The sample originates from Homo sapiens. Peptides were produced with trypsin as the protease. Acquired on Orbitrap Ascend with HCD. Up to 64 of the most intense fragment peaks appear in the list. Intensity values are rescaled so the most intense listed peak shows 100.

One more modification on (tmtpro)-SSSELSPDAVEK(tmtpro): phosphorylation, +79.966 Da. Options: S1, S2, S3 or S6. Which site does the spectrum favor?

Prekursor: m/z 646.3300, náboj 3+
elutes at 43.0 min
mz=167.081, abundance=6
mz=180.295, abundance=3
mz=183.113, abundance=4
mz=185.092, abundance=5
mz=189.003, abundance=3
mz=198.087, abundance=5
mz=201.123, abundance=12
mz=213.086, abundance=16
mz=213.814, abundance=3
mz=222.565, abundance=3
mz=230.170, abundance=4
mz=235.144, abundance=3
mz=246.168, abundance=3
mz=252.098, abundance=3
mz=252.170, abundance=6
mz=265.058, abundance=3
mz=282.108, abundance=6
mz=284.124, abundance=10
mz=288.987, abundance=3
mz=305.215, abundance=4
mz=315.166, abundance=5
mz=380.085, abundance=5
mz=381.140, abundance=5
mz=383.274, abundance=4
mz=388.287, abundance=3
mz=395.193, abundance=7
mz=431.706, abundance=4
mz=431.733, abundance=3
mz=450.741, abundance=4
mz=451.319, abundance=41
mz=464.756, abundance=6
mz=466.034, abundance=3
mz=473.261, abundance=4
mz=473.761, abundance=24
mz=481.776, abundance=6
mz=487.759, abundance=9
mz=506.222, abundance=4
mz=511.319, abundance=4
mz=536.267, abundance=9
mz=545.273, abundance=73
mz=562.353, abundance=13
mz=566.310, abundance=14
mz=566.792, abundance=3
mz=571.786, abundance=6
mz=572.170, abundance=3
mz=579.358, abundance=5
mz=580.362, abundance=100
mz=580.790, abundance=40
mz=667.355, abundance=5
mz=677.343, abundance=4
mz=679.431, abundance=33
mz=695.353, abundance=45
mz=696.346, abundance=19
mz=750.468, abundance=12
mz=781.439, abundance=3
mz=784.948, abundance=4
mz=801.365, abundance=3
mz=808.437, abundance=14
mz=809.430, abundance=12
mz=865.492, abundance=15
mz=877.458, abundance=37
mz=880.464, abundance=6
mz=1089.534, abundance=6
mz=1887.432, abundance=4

Checked against b3 at 566.310, b4 at 695.353 and b5 at 808.437: S6 fits, no fit for S3. For b3 at 566.310, b4 at 695.353 and b5 at 808.437, S6 gives a match and placement on S2 gives none. When tested against b3 at 566.310, b4 at 695.353 and b5 at 808.437, the placement at S6 holds and the placement at S1 does not. S6 is the modified position, so the peptide reads (tmtpro)-SSSELS(ph)PDAVEK(tmtpro).

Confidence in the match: secure, 99%
Labelled peaks:
580.36,y2
695.35,b4
451.32,y1
877.46,b6-H3PO4
679.43,y3
213.09,int PD
865.49,y5
566.31,b3
808.44,b5
562.35,y2-H2O
750.47,y4
284.12,int PDA
1089.53,b8-H3PO4
481.78,y6++
380.09,int S(ph)PD
185.09,int PD-CO
667.36,a4
305.22,tag ion
677.34,b4-H2O
473.26,y6-NH3++
265.06,int S(ph)P